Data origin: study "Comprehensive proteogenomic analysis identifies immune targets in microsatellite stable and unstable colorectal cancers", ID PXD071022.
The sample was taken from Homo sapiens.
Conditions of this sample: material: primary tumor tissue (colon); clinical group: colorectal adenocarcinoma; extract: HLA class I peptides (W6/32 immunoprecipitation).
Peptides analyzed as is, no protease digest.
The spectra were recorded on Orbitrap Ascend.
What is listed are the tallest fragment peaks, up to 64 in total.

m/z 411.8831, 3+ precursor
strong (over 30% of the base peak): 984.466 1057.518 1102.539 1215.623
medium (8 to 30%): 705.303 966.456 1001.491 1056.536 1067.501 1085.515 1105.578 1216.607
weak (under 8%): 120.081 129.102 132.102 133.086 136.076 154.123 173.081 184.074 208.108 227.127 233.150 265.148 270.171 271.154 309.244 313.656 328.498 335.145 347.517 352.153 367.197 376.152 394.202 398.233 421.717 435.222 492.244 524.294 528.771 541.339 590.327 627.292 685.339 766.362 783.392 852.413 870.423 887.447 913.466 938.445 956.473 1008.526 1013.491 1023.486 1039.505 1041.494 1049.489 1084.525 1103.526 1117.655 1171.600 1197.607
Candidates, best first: {"QPFRDRSNTL": "99%"}
Calculated monoisotopic mass: 1232.6262 Da | Precursor error: +1.0 ppm | Explained intensity: 31% | Bonds covered: 7 of 9 | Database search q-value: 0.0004 | Source protein: Synergin gamma (SYNRG, Q9UMZ2) | Protein positions: 1092-1101 | Organism: Homo sapiens | Measured neutral mass: 1232.627 Da
Annotation: y1 +L (132.102); y2 +T (233.150); y5 +RSN (590.327); y8 +FRD (1008.526); y9 +P (1105.578); b4(2+) (265.148); b7 +DRS (887.447); b8 +N (1001.491); b9 +T (1102.539); b2-H2O (208.108); b5-NH3 (627.292); b5-H2O(2+) (313.656); b6-NH3 (783.392); b7-NH3 (870.423); b7-H2O(2+) (435.222); b8-NH3 (984.466); b8-H2O(2+) (492.244); b9-H2O (1084.525); b9-NH3 (1085.515); immonium F (120.081)